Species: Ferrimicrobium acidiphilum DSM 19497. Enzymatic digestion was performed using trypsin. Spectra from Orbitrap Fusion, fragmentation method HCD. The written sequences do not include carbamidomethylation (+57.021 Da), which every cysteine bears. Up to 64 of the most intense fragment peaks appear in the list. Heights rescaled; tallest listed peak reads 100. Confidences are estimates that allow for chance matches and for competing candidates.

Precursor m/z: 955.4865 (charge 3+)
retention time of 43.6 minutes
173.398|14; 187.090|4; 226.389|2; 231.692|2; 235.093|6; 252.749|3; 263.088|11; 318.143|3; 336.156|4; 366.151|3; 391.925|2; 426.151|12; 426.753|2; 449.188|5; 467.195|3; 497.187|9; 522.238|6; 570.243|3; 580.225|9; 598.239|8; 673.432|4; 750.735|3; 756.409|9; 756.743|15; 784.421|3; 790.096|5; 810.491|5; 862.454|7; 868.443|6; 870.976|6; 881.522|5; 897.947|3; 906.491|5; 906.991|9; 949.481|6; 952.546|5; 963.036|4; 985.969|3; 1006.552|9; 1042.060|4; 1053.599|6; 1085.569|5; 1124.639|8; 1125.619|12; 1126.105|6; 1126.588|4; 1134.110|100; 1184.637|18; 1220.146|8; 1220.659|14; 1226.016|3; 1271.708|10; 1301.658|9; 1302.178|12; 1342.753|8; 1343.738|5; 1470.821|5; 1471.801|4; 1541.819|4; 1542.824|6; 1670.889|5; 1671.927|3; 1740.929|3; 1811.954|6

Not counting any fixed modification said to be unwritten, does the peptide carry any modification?
No reportable modification.

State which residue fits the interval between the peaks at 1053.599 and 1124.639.
The spacing comes out at 71.040. That corresponds to alanine (A), residue mass 71.037.

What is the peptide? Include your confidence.
1. MMYATPSASLAAQAQAFATAAHAAGITIK (prob. 0.99)

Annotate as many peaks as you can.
{"1134.110": "y24^2", "1184.637": "y25^2", "1125.619": "y24-NH3^2", "426.151": "b3", "263.088": "b2", "1271.708": "y13", "906.991": "y19^2 13C", "580.225": "b5-H2O", "497.187": "b4", "1006.552": "y21^2", "1342.753": "y14", "1220.146": "y26^2", "598.239": "b5", "1124.639": "y12", "862.454": "y18-NH3^2", "1542.824": "y16 13C", "235.093": "a2", "1053.599": "y11", "1811.954": "y19", "870.976": "y18^2", "949.481": "precursor-H2O^3", "881.522": "y9", "952.546": "y10", "810.491": "y8", "1470.821": "y15", "906.491": "y19^2", "1085.569": "y23^2", "1541.819": "y16", "673.432": "y7", "963.036": "y20^2", "1042.060": "y22^2", "336.156": "int. YAT", "467.195": "int. MYAT", "570.243": "a5", "318.143": "int. YAT-H2O", "1740.929": "y18"}

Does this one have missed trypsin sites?
No missed cleavages.

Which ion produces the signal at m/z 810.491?
The ion y8 gives the peak at m/z 810.491; it corresponds to the last 8 residues (HAAGITIK), charge 1+.